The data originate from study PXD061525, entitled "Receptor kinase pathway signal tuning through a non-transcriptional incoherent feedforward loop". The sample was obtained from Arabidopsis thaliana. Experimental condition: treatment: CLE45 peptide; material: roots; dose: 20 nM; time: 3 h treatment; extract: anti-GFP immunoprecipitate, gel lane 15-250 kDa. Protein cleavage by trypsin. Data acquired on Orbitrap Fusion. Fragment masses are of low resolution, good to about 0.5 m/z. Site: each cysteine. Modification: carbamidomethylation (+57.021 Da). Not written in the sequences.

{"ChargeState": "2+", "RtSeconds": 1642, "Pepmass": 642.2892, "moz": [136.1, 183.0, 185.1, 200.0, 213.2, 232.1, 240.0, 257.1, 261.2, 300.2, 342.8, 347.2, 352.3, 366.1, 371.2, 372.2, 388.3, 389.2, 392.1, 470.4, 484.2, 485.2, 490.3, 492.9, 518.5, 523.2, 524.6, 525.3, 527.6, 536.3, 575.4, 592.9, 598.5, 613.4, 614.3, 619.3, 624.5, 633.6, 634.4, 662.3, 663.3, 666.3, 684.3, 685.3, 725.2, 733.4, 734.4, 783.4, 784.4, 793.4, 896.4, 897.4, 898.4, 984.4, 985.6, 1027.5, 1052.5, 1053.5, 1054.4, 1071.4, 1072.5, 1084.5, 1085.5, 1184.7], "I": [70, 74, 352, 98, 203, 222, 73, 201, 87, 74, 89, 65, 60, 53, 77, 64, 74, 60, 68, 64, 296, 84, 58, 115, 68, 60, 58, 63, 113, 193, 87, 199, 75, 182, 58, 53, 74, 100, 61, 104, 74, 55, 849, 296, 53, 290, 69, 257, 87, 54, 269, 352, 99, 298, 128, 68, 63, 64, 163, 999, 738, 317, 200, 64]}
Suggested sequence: AQGMYASADQNK
Match confidence: 99%
Other possibilities: none in contention
Modifications: none | Formula: C52H82N16O20S | Calculated monoisotopic mass: 1282.5612 Da | Explained intensity: 21% | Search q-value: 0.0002 | Precursor neutral mass: 1282.564 Da | Stretches of unproven order: A1-Q2, A8-Q10, N11-K12
Marked peaks: 136.1 = Y immonium | 183.0 = b2-NH3 | 200.0 = b2 | 240.0 = b3-NH3 | 257.1 = b3 | 261.2 = y2 | 388.3 = b4 | 523.2 = a5 | 575.4 = y5 | 662.3 = y6 | 733.4 = y7 | 734.4 = y7 13C | 896.4 = y8 | 1027.5 = y9 | 1084.5 = y10 | 1085.5 = y10 13C